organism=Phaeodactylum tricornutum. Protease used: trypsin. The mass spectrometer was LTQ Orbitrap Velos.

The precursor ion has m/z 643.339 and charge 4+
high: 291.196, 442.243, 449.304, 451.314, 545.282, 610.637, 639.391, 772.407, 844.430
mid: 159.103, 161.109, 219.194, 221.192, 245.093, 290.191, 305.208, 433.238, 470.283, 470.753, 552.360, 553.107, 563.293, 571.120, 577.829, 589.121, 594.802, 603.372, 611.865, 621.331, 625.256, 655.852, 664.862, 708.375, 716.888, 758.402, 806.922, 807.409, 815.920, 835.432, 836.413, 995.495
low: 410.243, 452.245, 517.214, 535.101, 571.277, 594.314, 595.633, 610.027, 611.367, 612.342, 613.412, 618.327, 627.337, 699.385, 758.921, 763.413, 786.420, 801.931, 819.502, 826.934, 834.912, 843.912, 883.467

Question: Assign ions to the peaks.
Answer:
internal-PM[Oxidation] 245.093
cleaved tag 305.208
y5-CH4SO 2+ 410.243
y5-H2O 2+ 433.238
y5 2+ 442.243
y1 451.314
b3 2+ 470.283
y6 2+ 470.753
y2 552.360
b5 2+ 577.829
b6-H2O 2+ 612.342
p-CH4SO 4+ 627.337
y3 639.391
b7-H2O 2+ 655.852
b7 2+ 664.862
b8 2+ 708.375
b9 2+ 772.407
y4 786.420
b10-H2O 2+ 806.922
b10-NH3 2+ 807.409
b10 2+ 815.920
b11-H2O 2+ 835.432
b11 2+ 844.430

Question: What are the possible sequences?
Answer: [iTRAQ8plex]-K[iTRAQ8plex]SDSQSSSQSGPM[Oxidation]STK[iTRAQ8plex]
Estimated probability: 99%

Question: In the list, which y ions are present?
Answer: y1, y2, y3, y4, y5 and y6.

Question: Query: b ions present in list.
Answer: b3, b5, b7, b8, b9, b10 and b11.

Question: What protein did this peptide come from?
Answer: Uncharacterized protein (PTTT1_LOCUS37588, A0A8J9X4X0), residues 15 to 30.